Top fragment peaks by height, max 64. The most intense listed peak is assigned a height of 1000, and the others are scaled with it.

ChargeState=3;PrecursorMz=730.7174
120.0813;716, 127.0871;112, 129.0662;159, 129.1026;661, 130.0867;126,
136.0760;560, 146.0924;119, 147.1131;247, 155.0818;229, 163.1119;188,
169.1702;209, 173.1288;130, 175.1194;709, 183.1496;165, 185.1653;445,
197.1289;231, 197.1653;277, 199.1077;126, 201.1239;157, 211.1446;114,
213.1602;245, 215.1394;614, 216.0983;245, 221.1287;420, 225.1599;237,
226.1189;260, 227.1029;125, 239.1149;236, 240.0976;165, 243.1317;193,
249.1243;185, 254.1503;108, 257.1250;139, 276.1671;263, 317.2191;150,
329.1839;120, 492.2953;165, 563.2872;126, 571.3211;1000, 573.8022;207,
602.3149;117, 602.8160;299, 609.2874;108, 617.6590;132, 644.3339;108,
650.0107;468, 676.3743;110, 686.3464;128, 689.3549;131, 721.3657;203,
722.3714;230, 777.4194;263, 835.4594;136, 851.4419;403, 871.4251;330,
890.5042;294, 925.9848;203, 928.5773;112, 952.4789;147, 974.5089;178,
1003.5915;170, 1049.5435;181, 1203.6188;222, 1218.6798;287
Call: ELPPGVEELLNKGQDPLADR
Certainty: good
Modifications: none | Intensity explained: 28% | Backbone bonds with an ion: 7 of 19 | Source protein: Major vault protein (MVP, Q14764) | Protein positions: 418-437 | Observed mass: 2189.130 Da | Order not fixed by the main ion series: E1-L2, P4-E7, E8-K12, G13-Q14, P16-D19
Peak labels:
y1 175.1194
a2 215.1394
b2 243.1317
internal PGV 254.1503
y5 571.3211
internal PPGVEE 609.2874
y17^3+ 617.6590
y18^3+ 650.0107
y6 686.3464
b7 722.3714
y8 871.4251
y17^2+ 925.9848
y18^2+ 974.5089
Looks chimeric with: QQGPPTPFDFLGR, 2+, precursor 730.37. Ions: b2 257.1250, y4 492.2953, y7 851.4419, y9 1049.5435, y11 1203.6188

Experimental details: Species: Homo sapiens. The sample: strain: Panc-1; material: pancreatic ductal adenocarcinoma cells; treatment: pull-down with bait Flag-PAI-1; extract: anti-Flag immunoprecipitate. The protease used was trypsin. Fragment spectra were generated by HCD and measured on Q Exactive Plus.